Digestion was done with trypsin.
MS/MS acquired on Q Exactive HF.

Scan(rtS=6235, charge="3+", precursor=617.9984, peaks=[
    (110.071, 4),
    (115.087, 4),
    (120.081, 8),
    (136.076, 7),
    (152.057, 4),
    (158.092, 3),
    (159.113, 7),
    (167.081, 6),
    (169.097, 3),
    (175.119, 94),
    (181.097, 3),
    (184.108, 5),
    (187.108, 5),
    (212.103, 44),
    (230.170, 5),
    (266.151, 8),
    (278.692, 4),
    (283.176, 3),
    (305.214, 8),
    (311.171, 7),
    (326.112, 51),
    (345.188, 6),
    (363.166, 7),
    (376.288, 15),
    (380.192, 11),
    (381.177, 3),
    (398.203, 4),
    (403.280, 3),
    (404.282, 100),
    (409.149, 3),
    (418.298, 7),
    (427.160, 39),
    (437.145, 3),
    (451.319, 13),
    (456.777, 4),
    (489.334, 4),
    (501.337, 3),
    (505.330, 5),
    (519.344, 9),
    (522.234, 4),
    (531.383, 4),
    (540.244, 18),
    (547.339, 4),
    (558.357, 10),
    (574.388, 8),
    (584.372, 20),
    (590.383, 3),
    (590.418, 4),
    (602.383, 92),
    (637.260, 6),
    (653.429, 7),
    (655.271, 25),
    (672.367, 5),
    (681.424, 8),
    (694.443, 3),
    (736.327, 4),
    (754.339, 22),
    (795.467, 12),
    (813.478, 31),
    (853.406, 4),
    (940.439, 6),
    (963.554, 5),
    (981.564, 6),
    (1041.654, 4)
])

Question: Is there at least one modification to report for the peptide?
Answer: Yes. The peptide carries the following: a TMTpro tag on the N-terminus and trioxidation on C13.

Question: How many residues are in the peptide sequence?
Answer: The peptide has 14 residues.

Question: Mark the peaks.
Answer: 158.092: y1-NH3 | 159.113: internal-VS-CO | 169.097: internal-VS-H2O | 175.119: y1 | 184.108: internal-PN-CO | 187.108: internal-VS | 212.103: internal-PN | 305.214: cleaved tag | 311.171: internal-PNV | 326.112: y2 | 376.288: a1 | 398.203: internal-PNVS | 404.282: b1 | 409.149: y3-H2O | 427.160: y3 | 501.337: b2 | 522.234: y4-H2O | 540.244: y4 | 574.388: a3 | 584.372: b3-H2O | 602.383: b3 | 637.260: y5-H2O | 655.271: y5 | 681.424: b4-H2O | 736.327: y6-H2O | 754.339: y6 | 795.467: b5-H2O | 813.478: b5 | 853.406: y7 | 940.439: y8 | 981.564: b7-H2O

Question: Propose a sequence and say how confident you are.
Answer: {"[+304.2071]-VPTPNVSVVDLTC[+47.9847]R": "probable, 90%"}

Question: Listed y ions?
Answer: y1, y2, y3, y4, y5, y6, y7 and y8.

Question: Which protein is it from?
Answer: Glyceraldehyde-3-phosphate dehydrogenase, testis-specific (Gapdhs, Q9ESV6), residues 331 to 344 (shared; other genes: 8).